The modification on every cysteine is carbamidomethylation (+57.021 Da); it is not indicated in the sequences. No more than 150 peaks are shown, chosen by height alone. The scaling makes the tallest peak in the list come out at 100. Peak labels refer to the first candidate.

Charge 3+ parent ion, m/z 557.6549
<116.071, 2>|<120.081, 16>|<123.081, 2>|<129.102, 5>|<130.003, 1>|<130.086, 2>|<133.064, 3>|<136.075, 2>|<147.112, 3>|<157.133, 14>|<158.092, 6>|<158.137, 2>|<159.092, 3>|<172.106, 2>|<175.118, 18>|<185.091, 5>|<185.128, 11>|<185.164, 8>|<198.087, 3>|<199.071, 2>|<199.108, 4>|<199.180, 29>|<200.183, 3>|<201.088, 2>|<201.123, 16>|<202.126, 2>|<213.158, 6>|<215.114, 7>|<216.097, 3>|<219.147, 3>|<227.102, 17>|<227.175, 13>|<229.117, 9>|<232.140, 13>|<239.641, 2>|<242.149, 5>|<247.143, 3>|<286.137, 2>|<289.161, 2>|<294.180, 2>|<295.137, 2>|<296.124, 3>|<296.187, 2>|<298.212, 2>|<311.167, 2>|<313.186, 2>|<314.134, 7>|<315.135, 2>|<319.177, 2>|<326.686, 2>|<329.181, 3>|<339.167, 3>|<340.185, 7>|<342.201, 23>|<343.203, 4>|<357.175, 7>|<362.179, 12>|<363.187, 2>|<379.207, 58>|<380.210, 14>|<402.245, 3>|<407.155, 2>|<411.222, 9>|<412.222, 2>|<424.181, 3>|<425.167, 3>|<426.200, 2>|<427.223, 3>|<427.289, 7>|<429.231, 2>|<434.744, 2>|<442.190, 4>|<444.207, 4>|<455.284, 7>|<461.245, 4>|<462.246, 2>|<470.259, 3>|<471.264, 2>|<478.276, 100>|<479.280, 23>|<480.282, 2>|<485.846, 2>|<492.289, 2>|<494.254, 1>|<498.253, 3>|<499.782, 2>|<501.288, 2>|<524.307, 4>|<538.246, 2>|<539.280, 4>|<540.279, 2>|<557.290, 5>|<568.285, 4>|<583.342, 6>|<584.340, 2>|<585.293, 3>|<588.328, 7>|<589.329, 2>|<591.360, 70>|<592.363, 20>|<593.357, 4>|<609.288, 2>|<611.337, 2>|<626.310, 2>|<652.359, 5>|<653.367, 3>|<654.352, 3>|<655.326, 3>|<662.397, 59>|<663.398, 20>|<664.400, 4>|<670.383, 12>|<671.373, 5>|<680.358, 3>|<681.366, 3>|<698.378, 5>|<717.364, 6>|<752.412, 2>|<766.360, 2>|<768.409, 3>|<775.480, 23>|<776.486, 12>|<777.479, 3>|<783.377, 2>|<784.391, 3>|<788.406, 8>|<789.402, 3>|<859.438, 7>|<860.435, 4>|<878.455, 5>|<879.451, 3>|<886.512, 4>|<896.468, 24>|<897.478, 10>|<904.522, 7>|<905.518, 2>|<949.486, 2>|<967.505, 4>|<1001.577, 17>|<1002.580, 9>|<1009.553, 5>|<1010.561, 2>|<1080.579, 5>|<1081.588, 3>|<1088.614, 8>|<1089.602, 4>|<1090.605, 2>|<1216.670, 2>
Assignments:
175.118 → y1 +R
232.140 → y2 +G
379.207 → y3 +F
478.276 → y4 +V
239.641 → y4 2+
591.360 → y5 +I
296.187 → y5 2+
662.397 → y6 +A
775.480 → y7 +L
904.522 → y8 +E
1001.577 → y9 +P
501.288 → y9 2+
1088.614 → y10 +S
1216.670 → y11 +Q
227.175 → b2 +LL
342.201 → b3 +D
455.284 → b4 +I
583.342 → b5 +Q
896.468 → b8 +SPE
1009.553 → b9 +L
158.092 → y1-NH3
215.114 → y2-NH3
362.179 → y3-NH3
461.245 → y4-NH3
886.512 → y8-H2O
492.289 → y9-H2O 2+
652.359 → b6-H2O
878.455 → b8-H2O
199.180 → a2
427.289 → a4
157.133 → internal-LA-CO
185.091 → internal-SP
185.128 → internal-LA
185.164 → internal-IV-CO
198.087 → internal-QS-H2O
199.108 → internal-PE-CO
201.123 → internal-LD-CO
213.158 → internal-IV
216.097 → internal-QS
219.147 → internal-VF-CO
227.102 → internal-PE
229.117 → internal-LD
242.149 → internal-IQ
247.143 → internal-VF
296.124 → internal-SPE-H2O
298.212 → internal-LAI
314.134 → internal-SPE
329.181 → internal-IQS
340.185 → internal-PEL
357.175 → internal-DIQ
411.222 → internal-PELA
442.190 → internal-QSPE
444.207 → internal-DIQS
470.259 → internal-LDIQ
524.307 → internal-PELAI
120.081 → Imm-F
158.137 → internal-LA-CO 13C
200.183 → a2 13C
202.126 → internal-LD-CO 13C
315.135 → internal-SPE 13C
343.203 → b3 13C
363.187 → y3-NH3 13C
380.210 → y3 13C
412.222 → internal-PELA 13C
462.246 → y4-NH3 13C
471.264 → internal-LDIQ 13C
479.280 → y4 13C
480.282 → y4 13C2
584.340 → b5 13C
592.363 → y5 13C
653.367 → b6-H2O 13C
663.398 → y6 13C
664.400 → y6 13C2
776.486 → y7 13C
879.451 → b8-H2O 13C
897.478 → b8 13C
905.518 → y8 13C
1002.580 → y9 13C
1010.561 → b9 13C
Proposed sequence: LLDIQSPELAIVFGR
Conf.: 0.99
Elemental formula: C77H127N19O22
Theoretical neutral mass: 1669.9403 Da
Precursor mass error: +1.5 ppm
Matched intensity: 80%
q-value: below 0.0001
Species: Bacillus atrophaeus
Precursor neutral mass: 1669.943 Da
Order taken from the database: none

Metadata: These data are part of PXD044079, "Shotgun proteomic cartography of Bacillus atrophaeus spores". The sample was sourced from Bacillus atrophaeus ATCC 9372. Protease for the digest: trypsin. Data were collected on Q Exactive HF.